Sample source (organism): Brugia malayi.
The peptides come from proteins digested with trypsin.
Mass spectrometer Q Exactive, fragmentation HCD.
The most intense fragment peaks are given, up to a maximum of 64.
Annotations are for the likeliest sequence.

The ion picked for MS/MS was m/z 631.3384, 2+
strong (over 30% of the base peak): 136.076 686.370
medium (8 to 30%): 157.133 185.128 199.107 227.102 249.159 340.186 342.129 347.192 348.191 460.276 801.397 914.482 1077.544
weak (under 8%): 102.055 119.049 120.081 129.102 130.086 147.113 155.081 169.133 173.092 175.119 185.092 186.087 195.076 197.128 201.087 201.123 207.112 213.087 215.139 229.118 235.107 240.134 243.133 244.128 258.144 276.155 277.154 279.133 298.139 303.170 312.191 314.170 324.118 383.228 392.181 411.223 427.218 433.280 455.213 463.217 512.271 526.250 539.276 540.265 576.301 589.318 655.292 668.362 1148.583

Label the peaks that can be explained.
147.113 y_1 +K, 276.155 y_2 +E, 347.192 y_3 +A, 460.276 y_4 +I, 589.318 y_5 +E, 686.370 y_6 +P, 801.397 y_7 +D, 914.482 y_8 +I, 1077.544 y_9 +Y, 539.276 y_9++, 1148.583 y_10 +A, 185.128 b_2 +LA, 348.191 b_3 +Y, 576.301 b_5 +ID, 129.102 y_1-H2O, 130.086 y_1-NH3, 258.144 y_2-H2O, 668.362 y_6-H2O, 157.133 a_2, 173.092 internal AE-CO, 185.092 internal DP-CO, 199.107 internal PE-CO, 201.087 internal AE, 201.123 internal ID-CO, 207.112 internal AY-CO, 213.087 internal DP, 215.139 internal EI-CO, 227.102 internal PE, 229.118 internal ID, 235.107 internal AY, 243.133 internal EI, 249.159 internal YI-CO, 277.154 internal YI, 314.170 internal EIA, 324.118 internal DPE-H2O, 340.186 internal PEI, 342.129 internal DPE, 392.181 internal YID, 411.223 internal PEIA, 455.213 internal IDPE, 463.217 internal AYID, 540.265 internal PEIAE, 102.055 imm. E, 136.076 imm. Y

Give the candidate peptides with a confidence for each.
LAYIDPEIAEK, probability 0.99

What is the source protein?
Stress-induced-phosphoprotein 1 (bma-sti-1, A0A0J9Y4X1), residues 131 to 141.

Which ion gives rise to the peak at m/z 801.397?
That peak, m/z 801.397, is y_7: the last 7 residues (DPEIAEK), charge 1+.

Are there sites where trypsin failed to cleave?
No.

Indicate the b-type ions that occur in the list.
b2, b3 and b5.